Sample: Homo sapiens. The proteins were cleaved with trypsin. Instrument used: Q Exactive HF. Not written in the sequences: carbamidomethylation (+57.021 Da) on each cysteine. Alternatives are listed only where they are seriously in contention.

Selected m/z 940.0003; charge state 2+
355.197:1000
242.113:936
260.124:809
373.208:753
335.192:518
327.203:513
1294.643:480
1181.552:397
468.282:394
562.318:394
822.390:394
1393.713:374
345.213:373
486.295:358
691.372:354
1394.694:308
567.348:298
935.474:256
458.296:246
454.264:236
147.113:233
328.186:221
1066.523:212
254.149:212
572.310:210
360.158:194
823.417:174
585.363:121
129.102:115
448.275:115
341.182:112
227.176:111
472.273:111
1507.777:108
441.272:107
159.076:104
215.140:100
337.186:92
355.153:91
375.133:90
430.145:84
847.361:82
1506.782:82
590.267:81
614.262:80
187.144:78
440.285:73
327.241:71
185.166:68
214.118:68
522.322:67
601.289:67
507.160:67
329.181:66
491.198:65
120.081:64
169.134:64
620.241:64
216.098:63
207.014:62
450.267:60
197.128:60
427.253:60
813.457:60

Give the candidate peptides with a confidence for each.
TGTIIVIDMLMENISTK
How sure: 0.99

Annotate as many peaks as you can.
y1 +K = 147.113; y3 +ST = 335.192; y4 +I = 448.275; y5 +N = 562.318; y6 +E = 691.372; y7 +M = 822.390; y8 +L = 935.474; y9 +M = 1066.523; y10 +D = 1181.552; y11 +I = 1294.643; y12 +V = 1393.713; y13 +I = 1506.782; b2 +TG = 159.076; b3 +T = 260.124; b4 +I = 373.208; b5 +I = 486.295; b6 +V = 585.363; b8 +ID = 813.457; y1-H2O = 129.102; b3-H2O = 242.113; b4-H2O = 355.197; b5-H2O = 468.282; b6-H2O = 567.348; a4 = 345.213; a5 = 458.296; int. TI-CO = 187.144; int. TI-H2O = 197.128; int. TI = 215.140; int. II = 227.176; int. VID = 328.186; int. IDM = 360.158; int. MEN = 375.133; int. IVID = 441.272; int. DMLM = 491.198; y13 isotope = 1507.777

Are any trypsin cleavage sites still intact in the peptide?
Missed cleavages: none.

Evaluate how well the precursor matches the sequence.
The calculated m/z is 939.9994, so the error is +1.0 ppm.

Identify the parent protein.
Tyrosine-protein phosphatase non-receptor type 6 (PTPN6, P29350), residues 460 to 476.

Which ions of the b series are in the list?
b2, b3, b4, b5, b6 and b8.